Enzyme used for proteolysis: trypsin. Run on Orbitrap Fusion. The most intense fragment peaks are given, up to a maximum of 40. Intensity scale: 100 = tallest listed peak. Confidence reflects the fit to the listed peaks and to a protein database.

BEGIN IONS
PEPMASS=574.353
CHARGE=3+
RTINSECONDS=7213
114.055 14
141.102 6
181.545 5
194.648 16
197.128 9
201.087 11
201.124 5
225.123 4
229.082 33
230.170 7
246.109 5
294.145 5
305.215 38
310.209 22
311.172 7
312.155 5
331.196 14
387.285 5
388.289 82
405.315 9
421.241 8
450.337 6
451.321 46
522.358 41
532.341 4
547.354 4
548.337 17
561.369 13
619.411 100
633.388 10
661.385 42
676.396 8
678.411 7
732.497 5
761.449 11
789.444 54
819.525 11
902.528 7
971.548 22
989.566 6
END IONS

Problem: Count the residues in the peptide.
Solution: 10 amino acid residues.

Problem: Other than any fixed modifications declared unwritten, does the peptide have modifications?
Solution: Yes, the peptide carries acetylation on the N-terminus, a TMTpro tag on K3 and a TMTpro tag on K10.

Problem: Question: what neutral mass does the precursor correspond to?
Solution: The value is 1720.037 Da, the product of (m/z − 1.00728) and 3.

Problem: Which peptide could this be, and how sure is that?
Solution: (+42.01)-ADK(+304.21)QISLPAK(+304.21) (0.99)

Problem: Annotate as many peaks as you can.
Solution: 114.06 b_1, 201.09 a_2, 201.12 internal IS, 229.08 b_2, 305.22 cleaved tag, 310.21 y_3++, 331.20 b_3++, 451.32 y_1, 522.36 y_2, 548.34 internal DK(+304.21), 561.37 internal K(+304.21)Q, 619.41 y_3, 633.39 a_3, 661.39 b_3, 676.40 internal DK(+304.21)Q, 732.50 y_4, 761.45 a_4, 789.44 b_4, 819.53 y_5, 902.53 b_5, 971.55 b_6-H2O, 989.57 b_6

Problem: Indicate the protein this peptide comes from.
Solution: Mitochondrial glutamate carrier 1 (Slc25a22, Q9D6M3), residues 2 to 11.

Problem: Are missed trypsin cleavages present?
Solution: Uncut after K3; total 1.

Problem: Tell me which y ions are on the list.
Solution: y1, y2, y3, y4 and y5.